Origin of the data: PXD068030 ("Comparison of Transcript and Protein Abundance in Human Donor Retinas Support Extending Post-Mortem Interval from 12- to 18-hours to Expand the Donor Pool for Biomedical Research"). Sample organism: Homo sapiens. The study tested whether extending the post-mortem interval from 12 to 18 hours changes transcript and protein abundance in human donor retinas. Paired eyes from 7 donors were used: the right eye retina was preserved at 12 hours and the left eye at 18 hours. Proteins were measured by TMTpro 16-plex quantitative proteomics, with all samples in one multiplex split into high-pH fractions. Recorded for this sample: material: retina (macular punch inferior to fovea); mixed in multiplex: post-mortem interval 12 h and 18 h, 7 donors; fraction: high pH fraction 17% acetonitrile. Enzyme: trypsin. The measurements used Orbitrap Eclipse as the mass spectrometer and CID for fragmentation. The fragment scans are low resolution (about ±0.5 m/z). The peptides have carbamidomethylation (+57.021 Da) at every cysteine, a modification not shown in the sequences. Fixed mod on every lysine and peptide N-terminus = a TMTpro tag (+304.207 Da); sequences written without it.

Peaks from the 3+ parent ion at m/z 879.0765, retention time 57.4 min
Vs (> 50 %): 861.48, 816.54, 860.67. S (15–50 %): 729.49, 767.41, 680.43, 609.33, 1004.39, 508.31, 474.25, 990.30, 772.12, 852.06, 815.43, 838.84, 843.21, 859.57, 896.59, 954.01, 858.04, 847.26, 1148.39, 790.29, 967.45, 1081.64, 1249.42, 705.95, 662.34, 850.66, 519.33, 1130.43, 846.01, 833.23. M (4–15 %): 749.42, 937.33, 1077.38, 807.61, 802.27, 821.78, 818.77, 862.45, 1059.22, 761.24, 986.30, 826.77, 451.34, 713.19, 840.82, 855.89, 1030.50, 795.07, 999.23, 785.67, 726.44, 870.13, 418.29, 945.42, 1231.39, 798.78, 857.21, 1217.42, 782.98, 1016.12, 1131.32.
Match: LTPLPEDNSM[+15.9949]NVDQDGDPSDR
Conf.: high
Mods: oxidation on M10
Chemical formula: C101[13C]7H172N28[15N]2O44S
Explained intensity: 29%
Cleavages seen: 10 of 20
Protein's organism: Homo sapiens
Residues the ladder does not order: P3-L4, P5-E6, D7-N8, S9-M10, N11-V12, D13-Q14, D15-D17, P18-D20
Fragment matches: b1 = 418.29, y4 = 474.25, b2 = 519.33, y11 2+ = 609.33, y13 2+ = 726.44, b4 = 729.49, y7 = 761.24, b12-H2O 2+ = 807.61, b12 2+ = 816.54, y15 2+ = 840.82, y17 2+ = 954.01, y9 = 1004.39, y19 2+ = 1059.22, b17 2+ = 1081.64, y11 = 1217.42, b20 2+ = 1231.39